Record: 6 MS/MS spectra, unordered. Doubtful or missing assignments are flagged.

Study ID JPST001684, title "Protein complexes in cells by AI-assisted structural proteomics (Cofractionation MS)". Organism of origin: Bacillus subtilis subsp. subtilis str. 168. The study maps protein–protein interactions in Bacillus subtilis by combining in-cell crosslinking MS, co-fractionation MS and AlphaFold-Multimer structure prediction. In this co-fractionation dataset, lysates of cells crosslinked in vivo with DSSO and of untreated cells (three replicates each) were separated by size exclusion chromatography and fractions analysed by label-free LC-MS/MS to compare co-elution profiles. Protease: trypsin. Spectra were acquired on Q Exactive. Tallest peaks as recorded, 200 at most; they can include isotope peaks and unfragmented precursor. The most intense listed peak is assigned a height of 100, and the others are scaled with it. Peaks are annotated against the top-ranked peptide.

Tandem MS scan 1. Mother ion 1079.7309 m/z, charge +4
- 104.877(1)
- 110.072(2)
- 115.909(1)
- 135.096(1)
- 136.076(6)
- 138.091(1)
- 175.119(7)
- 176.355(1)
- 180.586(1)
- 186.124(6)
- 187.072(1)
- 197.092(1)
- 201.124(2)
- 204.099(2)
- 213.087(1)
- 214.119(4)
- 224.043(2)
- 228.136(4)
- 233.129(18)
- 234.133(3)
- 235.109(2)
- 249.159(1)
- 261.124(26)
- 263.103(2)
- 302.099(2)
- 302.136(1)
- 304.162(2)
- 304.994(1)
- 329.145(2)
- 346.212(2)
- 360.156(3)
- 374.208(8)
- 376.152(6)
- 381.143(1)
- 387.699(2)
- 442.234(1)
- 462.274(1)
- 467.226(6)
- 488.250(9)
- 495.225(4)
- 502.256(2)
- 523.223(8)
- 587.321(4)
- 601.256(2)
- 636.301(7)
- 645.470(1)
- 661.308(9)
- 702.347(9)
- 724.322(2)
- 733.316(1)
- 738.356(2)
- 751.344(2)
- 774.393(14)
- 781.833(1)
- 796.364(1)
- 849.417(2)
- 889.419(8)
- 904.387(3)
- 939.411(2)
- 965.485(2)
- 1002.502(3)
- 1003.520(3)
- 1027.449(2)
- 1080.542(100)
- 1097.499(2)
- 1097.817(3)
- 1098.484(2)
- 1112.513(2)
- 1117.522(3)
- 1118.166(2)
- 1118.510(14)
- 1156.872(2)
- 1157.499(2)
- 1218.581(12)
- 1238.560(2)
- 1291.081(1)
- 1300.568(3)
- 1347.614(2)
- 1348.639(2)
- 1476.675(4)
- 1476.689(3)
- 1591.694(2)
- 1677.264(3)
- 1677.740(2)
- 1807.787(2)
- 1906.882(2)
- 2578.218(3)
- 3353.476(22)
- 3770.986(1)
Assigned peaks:
110.07 imm. H
136.08 imm. Y
175.12 y1
235.11 a2
263.10 b2
302.14 internal AET
304.16 y2
329.15 internal NVD
346.21 internal VFV
360.16 b3
374.21 internal PYI
376.15 internal DPY
387.70 y6++
442.23 internal INVD
467.23 y3
488.25 internal PYIN
495.23 a4
523.22 b4
587.32 internal PYINV
636.30 b5
661.31 y5
702.35 internal PYINVD
733.32 b6-NH3
774.39 y6
849.42 b7
889.42 y7
1002.50 y8
1117.52 y9
1118.17 y30+++
1118.51 b10
1218.58 y10
1347.61 y11
1591.69 b29-NH3++
Top hit: FDPYINVDPGTM(+15.99)SPYQHGEVFVTDDGAETDLDLGHYER
Estimated confidence: fairly confident
Alternatives: none
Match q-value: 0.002; Precursor neutral mass: 4314.894 Da; Stretches of unproven order: F1-D2, N6-V7, P9-G10, T11-A27, G34-H35

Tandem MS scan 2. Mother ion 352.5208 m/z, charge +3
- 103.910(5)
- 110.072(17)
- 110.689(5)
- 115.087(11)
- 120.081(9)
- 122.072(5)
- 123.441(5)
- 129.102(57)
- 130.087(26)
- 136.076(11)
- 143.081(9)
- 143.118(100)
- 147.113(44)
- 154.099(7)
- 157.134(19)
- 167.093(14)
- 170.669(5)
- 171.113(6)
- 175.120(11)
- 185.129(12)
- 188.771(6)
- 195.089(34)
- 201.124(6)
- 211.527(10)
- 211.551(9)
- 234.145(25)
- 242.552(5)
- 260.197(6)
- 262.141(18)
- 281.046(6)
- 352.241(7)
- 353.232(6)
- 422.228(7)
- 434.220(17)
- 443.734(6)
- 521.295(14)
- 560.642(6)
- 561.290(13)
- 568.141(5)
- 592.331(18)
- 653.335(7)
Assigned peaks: no assignments
Top hit: no reliable match
Precursor neutral mass: 1054.541 Da

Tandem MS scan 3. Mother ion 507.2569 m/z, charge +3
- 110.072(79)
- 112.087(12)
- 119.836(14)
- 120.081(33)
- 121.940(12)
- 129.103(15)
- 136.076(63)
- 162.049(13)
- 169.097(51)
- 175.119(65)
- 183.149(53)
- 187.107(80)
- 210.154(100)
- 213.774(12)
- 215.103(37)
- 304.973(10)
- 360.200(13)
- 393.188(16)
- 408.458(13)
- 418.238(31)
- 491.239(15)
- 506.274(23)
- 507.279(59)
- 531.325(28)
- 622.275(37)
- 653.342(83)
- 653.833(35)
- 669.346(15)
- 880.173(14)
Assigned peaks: no assignments
Top hit: unidentified
Precursor neutral mass: 1518.749 Da

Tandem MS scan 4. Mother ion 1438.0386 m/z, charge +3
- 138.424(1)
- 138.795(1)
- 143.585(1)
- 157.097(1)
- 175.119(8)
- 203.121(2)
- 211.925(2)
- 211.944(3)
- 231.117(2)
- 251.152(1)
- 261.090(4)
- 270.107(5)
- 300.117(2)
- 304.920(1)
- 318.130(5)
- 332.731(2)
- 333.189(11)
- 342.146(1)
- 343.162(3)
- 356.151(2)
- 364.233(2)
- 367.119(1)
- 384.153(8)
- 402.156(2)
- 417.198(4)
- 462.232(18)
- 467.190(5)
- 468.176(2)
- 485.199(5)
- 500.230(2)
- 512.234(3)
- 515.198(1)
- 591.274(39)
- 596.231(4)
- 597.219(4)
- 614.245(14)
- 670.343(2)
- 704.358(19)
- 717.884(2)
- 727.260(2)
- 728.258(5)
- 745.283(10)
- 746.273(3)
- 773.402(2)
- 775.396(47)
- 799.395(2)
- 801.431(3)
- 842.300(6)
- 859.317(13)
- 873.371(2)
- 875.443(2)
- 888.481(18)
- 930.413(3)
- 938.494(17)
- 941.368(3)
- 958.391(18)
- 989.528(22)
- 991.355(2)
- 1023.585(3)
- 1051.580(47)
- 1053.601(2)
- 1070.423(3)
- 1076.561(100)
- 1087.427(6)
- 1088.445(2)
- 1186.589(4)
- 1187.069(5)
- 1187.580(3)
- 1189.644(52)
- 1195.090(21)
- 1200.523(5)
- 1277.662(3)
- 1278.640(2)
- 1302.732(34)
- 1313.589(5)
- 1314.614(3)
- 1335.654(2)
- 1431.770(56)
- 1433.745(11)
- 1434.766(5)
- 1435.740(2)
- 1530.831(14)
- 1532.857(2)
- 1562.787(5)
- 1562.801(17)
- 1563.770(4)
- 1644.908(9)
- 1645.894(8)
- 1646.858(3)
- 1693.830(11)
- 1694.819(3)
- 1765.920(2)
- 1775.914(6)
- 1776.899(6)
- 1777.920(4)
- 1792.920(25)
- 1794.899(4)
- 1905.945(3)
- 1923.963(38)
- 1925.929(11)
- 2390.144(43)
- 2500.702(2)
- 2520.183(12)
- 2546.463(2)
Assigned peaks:
157.10 internal GV
175.12 y1
203.12 internal MV-CO
231.12 internal MV
251.15 internal IH
261.09 internal EM
270.11 internal PGD
300.12 b3-H2O
318.13 b3
333.19 y3
343.16 internal NVE
364.23 internal IIH
384.15 internal PGDN
417.20 b4
462.23 y4
485.20 internal PGDNT
500.23 b5-H2O
512.23 internal PEGVE
591.27 y5
614.25 internal PGDNTE
670.34 b7-H2O
704.36 y6
775.40 y7
801.43 b8
888.48 y8
938.49 b9
989.53 y9
1023.59 a10
1051.58 b10
1076.56 y10
1189.64 y11
1195.09 y22++
1277.66 b12
1302.73 y12
1431.77 y13
1433.75 b14
1530.83 y14
1562.80 b15
1693.83 b16
1694.82 b16 isotope
1775.91 y16
1792.92 b17
1905.95 b18-H2O
1923.96 b18
1925.93 b36++
2390.14 b23-H2O
2520.18 y23
Top hit: TTDVTGIIHLPEGVEMVMPGDNTEMNVELISTIAIEEGTR
Estimated confidence: confident
Alternatives: none
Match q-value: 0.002; Precursor neutral mass: 4311.094 Da; Stretches of unproven order: T1-D3, T5-I8, P11-E12, G13-V14, P19-E24, M25-N26, G38-T39

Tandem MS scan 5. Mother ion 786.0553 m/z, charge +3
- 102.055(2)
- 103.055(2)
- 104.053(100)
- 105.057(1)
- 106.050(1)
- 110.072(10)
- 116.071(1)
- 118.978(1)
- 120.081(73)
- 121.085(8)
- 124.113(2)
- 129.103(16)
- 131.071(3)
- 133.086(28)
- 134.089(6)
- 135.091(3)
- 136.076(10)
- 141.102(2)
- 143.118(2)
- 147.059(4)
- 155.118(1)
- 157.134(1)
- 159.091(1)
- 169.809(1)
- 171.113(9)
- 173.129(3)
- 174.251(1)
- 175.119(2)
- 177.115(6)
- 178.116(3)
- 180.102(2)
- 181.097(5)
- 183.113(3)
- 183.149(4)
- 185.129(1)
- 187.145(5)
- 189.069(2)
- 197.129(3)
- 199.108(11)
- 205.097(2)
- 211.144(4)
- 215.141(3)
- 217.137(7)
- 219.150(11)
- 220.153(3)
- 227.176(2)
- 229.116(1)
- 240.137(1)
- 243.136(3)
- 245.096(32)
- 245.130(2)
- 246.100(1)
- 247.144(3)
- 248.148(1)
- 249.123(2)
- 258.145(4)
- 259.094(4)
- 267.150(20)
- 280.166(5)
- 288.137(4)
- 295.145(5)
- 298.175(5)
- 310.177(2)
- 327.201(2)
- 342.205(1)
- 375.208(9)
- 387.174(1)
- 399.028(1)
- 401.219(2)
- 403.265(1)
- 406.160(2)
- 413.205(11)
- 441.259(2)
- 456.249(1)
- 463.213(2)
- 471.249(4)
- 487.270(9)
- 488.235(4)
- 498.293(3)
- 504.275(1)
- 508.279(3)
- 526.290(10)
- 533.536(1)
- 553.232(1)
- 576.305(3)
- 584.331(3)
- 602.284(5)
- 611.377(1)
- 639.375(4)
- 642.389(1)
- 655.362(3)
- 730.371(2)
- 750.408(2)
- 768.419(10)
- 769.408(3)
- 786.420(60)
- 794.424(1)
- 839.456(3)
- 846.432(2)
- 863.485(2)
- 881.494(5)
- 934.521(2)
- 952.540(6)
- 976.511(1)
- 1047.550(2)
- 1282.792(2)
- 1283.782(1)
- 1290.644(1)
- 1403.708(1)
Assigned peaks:
102.06 imm. E
120.08 imm. F
121.09 imm. F isotope
129.10 y1-H2O
258.15 y2-H2O
267.15 a2
295.15 b2
342.21 internal LLD
406.16 internal FEE
488.24 y4
553.23 b4
602.28 y5
730.37 y6
976.51 y8
1047.55 y9
1290.64 y11
1403.71 y12
Top hit: FFEEIC[+71.0371]LLDQAFVKNPDEK
Estimated confidence: fairly confident
Alternatives: none
Precursor neutral mass: 2355.144 Da

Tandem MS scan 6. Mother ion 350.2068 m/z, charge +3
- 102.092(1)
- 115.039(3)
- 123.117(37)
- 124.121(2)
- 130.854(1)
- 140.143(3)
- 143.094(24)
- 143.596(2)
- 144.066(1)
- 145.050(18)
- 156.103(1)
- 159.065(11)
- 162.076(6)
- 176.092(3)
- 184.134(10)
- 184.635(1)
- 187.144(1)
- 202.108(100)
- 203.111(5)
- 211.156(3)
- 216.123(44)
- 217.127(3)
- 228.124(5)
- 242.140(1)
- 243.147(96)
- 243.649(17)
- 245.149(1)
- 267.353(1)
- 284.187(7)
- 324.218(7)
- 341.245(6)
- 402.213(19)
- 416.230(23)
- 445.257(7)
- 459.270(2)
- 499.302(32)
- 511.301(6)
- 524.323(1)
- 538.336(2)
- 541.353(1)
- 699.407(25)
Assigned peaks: no assignments
Top hit: unassigned
Precursor neutral mass: 1047.599 Da